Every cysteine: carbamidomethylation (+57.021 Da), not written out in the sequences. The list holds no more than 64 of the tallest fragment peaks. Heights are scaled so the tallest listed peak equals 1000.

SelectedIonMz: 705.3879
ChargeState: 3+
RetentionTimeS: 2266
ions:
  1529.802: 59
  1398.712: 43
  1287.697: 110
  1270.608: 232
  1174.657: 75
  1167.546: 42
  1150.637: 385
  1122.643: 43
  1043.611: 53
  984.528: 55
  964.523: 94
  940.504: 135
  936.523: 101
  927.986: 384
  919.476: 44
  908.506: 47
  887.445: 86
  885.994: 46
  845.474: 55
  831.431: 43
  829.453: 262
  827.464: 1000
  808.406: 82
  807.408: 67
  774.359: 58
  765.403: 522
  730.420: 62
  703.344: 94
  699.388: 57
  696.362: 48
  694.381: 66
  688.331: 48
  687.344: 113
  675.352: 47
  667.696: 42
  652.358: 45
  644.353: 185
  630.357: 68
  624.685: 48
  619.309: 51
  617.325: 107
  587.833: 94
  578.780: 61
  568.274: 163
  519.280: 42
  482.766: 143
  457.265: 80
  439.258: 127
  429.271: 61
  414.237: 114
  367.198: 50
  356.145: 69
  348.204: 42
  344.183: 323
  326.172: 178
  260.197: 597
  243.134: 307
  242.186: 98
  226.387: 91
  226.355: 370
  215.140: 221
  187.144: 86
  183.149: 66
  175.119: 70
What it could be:
1. IETIKPEEPLHPIANGDIK | 99%
Elemental formula: C95H156N24O30; Precursor error: -0.0 ppm; Explained intensity: 76%; Bonds covered: 13 of 18; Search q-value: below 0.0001; Source protein: SUN domain-containing ossification factor (SUCO, Q9UBS9); Protein positions: 1118-1136; Protein's organism: Homo sapiens
Fragment ions:
a2: 215.140
y2-H2O: 242.186
b2: 243.134
y2: 260.197
b3-H2O: 326.172
b3: 344.183
PLH internal: 348.204
PEE internal: 356.145
y8^2+: 414.237
a4: 429.271
b4-H2O: 439.258
b4: 457.265
y9^2+: 482.766
b9^2+: 519.280
PIANGD internal: 568.274
y11^2+: 587.833
y6: 617.325
y17^3+: 624.685
b11^2+: 644.353
y12^2+: 652.358
y18^3+: 667.696
prec-H2O^3+: 699.388
PEEPLH internal: 703.344
y14^2+: 765.403
y8: 827.464
y15^2+: 829.453
y16^2+: 885.994
b17-NH3^2+: 919.476
b17^2+: 927.986
y17^2+: 936.523
b8: 940.504
y9: 964.523
b18^2+: 984.528
a10: 1122.643
b10: 1150.637
y11: 1174.657
b11: 1287.697
y14: 1529.802

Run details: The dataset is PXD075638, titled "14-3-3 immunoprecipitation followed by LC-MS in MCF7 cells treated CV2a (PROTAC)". The sample analysed here came from Homo sapiens. Recorded for this sample: strain: MCF7; material: cells; extract: pan-14-3-3 immunoprecipitation. Digestion: trypsin. Instrument used: Orbitrap Exploris 480. Fragmentation used: HCD.